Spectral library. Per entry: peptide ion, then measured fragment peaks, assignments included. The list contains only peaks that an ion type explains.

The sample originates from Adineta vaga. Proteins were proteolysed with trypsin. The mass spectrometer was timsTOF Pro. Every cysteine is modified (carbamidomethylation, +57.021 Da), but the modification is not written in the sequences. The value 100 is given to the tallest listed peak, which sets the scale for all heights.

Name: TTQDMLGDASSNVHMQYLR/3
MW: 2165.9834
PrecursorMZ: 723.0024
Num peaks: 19
345.142 9 internal TQD
446.188 20 b4
451.267 8 y3
577.233 12 b5
653.325 10 y11++
655.637 11 y17+++
672.304 12 b6-H2O
710.367 28 y5
710.840 18 y12++
716.997 9 p-H2O+++
730.837 7 y13-NH3++
739.348 100 y13++
795.890 47 y14++
847.427 48 y6
861.410 47 y15++
918.925 41 y16++
973.940 9 y17-H2O++
974.450 14 y17-H2O++ isotope
982.952 22 y17++
Probability correct: 0.99

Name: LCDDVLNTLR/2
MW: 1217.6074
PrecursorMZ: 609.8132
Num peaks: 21
274.122 8 b2
276.062 8 internal CD
330.128 3 internal DDV
389.148 9 b3
389.251 9 y3
391.094 24 internal CDD
490.161 10 internal CDDV
503.294 36 y4
504.177 15 b4
544.264 6 y9-H2O++
544.766 6 y9-H2O++ isotope
553.269 14 y9++
575.249 9 a5
599.352 5 y5-NH3
603.244 8 b5
616.378 86 y5
715.447 40 y6
830.473 48 y7
927.497 3 y8-H2O
945.501 100 y8
1105.530 38 y9
Probability correct: 0.99

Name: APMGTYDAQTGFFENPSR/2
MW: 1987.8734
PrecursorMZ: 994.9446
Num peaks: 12
357.161 24 b4
473.249 33 y4
621.267 19 b6
736.300 100 b7
749.361 70 y6
807.330 26 b8
953.454 38 y8
959.421 20 y17++
985.936 93 p-H2O++
1036.441 21 b10
1054.493 44 y9
1253.607 22 y11
Probability correct: 0.99

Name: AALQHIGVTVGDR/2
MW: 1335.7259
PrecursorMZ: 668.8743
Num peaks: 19
251.150 4 internal HI
256.164 9 b3
347.166 4 y3
477.264 15 y9++
493.292 8 a5
521.284 29 b5
532.285 6 y10-H2O++
532.783 12 y10-NH3++
547.284 13 y5
597.833 17 y11++
606.374 4 a6
633.351 4 y12++
634.367 34 b6
646.353 10 y6
685.361 4 y7-H2O
703.374 100 y7
816.457 55 y8
953.517 32 y9
1064.549 4 y10-NH3
Probability correct: 0.99